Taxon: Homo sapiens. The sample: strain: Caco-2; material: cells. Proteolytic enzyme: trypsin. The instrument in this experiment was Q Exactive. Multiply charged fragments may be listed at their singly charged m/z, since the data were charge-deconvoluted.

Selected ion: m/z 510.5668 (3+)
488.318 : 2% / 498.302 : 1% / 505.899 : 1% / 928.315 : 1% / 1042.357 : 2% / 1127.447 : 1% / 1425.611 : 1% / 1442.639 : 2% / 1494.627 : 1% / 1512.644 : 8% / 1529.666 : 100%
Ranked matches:
1. SGGMSNELNNIISR plus a potassium ion in place of a proton (+37.956 Da), site not determined (confidence 40%)
Precursor neutral mass: 1528.679 Da
Peak identities:
- 488.318: y4
- 928.315: b9
- 1042.357: b10
- 1425.611: y13-NH3
- 1442.639: y13